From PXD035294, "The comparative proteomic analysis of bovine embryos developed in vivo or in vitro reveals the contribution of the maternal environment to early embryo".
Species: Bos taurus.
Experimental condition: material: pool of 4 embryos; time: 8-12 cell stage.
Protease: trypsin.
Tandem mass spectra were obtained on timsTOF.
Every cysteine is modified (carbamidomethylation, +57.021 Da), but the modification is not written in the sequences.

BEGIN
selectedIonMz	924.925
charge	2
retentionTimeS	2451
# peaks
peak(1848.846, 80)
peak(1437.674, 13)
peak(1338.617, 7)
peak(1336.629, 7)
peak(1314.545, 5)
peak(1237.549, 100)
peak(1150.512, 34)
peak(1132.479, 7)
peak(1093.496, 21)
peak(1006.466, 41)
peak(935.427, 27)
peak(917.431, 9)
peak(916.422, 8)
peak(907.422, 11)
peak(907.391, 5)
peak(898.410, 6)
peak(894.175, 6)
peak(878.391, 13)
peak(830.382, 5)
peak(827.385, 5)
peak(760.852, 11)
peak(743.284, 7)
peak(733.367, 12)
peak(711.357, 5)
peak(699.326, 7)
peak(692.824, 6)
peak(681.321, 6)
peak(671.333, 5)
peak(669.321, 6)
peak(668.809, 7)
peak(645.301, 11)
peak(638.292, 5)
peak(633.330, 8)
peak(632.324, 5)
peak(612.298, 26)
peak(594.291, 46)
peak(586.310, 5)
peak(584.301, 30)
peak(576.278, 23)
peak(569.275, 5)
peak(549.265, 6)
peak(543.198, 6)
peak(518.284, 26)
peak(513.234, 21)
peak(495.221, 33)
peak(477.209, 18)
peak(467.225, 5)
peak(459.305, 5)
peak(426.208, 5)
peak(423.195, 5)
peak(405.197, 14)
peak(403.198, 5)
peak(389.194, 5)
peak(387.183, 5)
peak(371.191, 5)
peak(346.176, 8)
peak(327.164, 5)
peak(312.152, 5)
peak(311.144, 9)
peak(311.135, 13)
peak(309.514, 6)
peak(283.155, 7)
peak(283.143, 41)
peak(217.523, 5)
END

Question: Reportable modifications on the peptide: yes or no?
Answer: The answer is no.

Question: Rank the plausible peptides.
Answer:
- YFTTVSGSASDTNIEEK | confident

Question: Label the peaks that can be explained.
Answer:
  283.14 a2
  311.14 b2
  387.18 y3-H2O
  405.20 y3
  495.22 b4-H2O
  513.23 b4
  518.28 y4
  584.30 a5
  594.29 b5-H2O
  612.30 b5
  632.32 y5
  668.81 y13++
  671.33 a6
  681.32 b6-H2O
  699.33 b6
  733.37 y6
  760.85 y15-H2O++
  830.38 y7-H2O
  916.42 precursor-NH3++
  917.43 y8-H2O
  935.43 y8
  1006.47 y9
  1093.50 y10
  1150.51 y11
  1237.55 y12
  1314.55 b13-NH3
  1336.63 y13
  1437.67 y14
  1848.85 precursor

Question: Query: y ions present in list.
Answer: y3, y4, y5, y6, y8, y9, y10, y11, y12, y13 and y14.

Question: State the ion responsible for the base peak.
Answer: That peak, m/z 1237.549, is y12: the last 12 residues (SGSASDTNIEEK), charge 1+.

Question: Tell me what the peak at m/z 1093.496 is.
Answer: That's y10 at m/z 1093.496, in other words the last 10 residues (SASDTNIEEK), charge 1+.

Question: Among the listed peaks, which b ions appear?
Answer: b2, b4, b5 and b6.